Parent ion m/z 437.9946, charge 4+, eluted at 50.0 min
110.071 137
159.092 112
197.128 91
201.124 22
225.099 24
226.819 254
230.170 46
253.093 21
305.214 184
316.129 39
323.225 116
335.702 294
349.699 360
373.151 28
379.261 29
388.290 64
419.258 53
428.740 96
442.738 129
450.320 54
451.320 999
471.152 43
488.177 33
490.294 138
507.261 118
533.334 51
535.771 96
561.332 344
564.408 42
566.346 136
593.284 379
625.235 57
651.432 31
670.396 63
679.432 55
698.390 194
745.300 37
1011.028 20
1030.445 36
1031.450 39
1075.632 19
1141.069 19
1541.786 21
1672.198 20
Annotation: 451.320 -> y1 +K(tmtpro), 564.408 -> y2 +I, 679.432 -> y3 +D, 490.294 -> b2 +(tmtpro)-GQ, 561.332 -> b3 +A, 698.390 -> b4 +H, 349.699 -> b4++, 442.738 -> b5++ +W, 507.261 -> b6++ +E, 535.771 -> b7++ +G, 593.284 -> b8++ +D, 533.334 -> a3, 670.396 -> a4, 316.129 -> WE internal, 373.151 -> WEG internal, 488.177 -> WEGD internal, 110.071 -> Imm-H, 159.092 -> Imm-W, 305.214 -> tag ion
Peptide: (tmtpro)-GQAHWEGDIK(tmtpro)
Estimated probability: 99%
PTMs: a TMTpro tag on the N-terminus and a TMTpro tag on K10
Formula: C66[13C]14H123N17[15N]4O22
Monoisotopic mass: 1747.9503 Da
Precursor error: -0.6 ppm
Bond coverage: 8 of 9
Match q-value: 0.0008
Neutral mass: 1747.949 Da
Residues the ladder does not order: G1-Q2

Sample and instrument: Cleavage enzyme: trypsin. MS/MS acquired on Orbitrap Fusion Lumos.